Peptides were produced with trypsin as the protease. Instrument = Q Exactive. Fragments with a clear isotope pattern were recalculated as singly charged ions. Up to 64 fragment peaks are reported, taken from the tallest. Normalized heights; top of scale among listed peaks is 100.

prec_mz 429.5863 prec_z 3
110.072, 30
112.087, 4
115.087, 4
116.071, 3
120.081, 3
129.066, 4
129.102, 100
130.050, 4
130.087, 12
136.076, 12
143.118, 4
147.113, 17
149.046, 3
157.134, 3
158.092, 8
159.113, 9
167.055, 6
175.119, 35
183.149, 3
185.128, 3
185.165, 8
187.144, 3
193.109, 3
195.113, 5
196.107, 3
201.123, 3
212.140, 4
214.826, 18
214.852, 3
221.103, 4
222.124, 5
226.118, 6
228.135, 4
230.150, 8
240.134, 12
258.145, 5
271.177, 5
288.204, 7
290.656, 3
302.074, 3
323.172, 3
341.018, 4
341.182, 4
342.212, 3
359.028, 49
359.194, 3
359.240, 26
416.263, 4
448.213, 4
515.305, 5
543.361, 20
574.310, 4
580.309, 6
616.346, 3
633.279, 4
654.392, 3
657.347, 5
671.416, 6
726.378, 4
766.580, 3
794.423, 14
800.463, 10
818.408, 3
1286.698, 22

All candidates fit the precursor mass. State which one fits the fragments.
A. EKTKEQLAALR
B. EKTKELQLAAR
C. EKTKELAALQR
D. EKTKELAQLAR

The answer is EKTKEQLAALR, option A. Matches (b and y ions) = 9 for A, 6 for B, 7 for C and 7 for D.

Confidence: almost certain, 99%
Assigned peaks: 112.087 [imm(R-17)]; 158.092 [y1-17]; 175.119 [y1]; 230.150 [a2]; 240.134 [b2-18]; 258.145 [b2]; 271.177 [y2-17]; 288.204 [y2]; 341.182 [b3-18]; 342.212 [y3-17]; 359.194 [b3]; 359.240 [y3]; 515.305 [y9(2+)]; 543.361 [y5]; 654.392 [y6-17]; 671.416 [y6]; 726.378 [b6-18]; 800.463 [y7]